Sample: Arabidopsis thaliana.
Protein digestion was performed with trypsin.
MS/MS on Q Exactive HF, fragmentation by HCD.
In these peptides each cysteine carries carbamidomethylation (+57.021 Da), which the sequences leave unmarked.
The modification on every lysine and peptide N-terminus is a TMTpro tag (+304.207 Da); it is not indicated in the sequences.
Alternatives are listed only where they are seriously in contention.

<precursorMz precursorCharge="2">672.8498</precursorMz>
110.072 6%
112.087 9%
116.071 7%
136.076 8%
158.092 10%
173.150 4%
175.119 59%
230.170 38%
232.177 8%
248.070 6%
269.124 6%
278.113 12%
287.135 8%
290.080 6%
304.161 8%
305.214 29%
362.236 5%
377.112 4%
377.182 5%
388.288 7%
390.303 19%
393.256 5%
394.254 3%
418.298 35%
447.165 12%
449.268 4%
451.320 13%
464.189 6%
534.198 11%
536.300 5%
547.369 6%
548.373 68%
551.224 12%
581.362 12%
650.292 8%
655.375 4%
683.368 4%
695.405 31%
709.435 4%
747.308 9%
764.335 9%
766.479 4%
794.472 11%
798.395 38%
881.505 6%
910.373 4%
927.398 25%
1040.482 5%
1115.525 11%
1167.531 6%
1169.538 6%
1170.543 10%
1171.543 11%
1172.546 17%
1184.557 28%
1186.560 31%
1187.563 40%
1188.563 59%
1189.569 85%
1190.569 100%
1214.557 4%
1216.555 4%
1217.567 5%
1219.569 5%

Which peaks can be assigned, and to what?
imm R-NH3 at 112.087, imm Y at 136.076, y1-NH3+ at 158.092, y1+ at 175.119, y2-NH3+ at 287.135, y2+ at 304.161, cleaved tag at 305.214, internal-SCE at 377.112, internal-YNV at 377.182, a1+ at 390.303, b1+ at 418.298, y3-NH3+ at 447.165, y3+ at 464.189, y4-NH3+ at 534.198, y4+ at 551.224, b2+ at 581.362, y5+ at 650.292, b3+ at 695.405, y6-NH3+ at 747.308, y6+ at 764.335, a4+ at 766.479, b4+ at 794.472, b5+ at 881.505, y7-NH3+ at 910.373, y7+ at 927.398

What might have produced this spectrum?
IYNVSCER 99%

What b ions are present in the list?
b1, b2, b3, b4 and b5.

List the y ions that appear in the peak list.
y1, y2, y3, y4, y5, y6 and y7.

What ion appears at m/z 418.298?
The ion b1+ accounts for m/z 418.298: the first residue (I), charge 1+.